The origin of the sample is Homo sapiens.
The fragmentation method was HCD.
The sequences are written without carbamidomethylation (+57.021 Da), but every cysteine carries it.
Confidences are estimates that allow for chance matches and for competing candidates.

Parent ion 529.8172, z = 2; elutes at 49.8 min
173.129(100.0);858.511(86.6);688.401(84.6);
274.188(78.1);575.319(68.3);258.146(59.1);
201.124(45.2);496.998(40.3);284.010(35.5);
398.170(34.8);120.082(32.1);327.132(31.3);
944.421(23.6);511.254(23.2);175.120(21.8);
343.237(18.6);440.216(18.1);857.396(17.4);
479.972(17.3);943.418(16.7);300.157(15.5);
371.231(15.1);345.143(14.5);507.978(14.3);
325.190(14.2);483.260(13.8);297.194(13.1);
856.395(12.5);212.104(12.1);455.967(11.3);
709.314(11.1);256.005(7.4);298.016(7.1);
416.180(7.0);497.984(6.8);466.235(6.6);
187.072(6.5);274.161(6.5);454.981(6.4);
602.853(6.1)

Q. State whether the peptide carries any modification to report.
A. Negative.

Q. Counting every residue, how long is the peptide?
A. 10 residues.

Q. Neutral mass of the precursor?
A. The neutral mass is 1057.620 Da, from (m/z − 1.00728) × 2.

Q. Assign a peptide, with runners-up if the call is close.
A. SLGLISVDVR
Est. probability: 99%

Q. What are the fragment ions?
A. a2 173.129, y1 175.120, b2 201.124, b3 258.146, y2 274.188, a4 343.237, b4 371.231, y5 575.319, y6 688.401, y8 858.511

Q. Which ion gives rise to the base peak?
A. m/z 173.129 corresponds to a2, i.e. the first 2 residues (SL), charge 1+, minus CO.

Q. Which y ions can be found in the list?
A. y1, y2, y5, y6 and y8.

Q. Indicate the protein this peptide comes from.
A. General transcription factor 3C polypeptide 1 (GTF3C1, Q12789), residues 1576 to 1585.

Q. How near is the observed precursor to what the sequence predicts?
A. m/z (calc) = 529.8139; error = +6.3 ppm.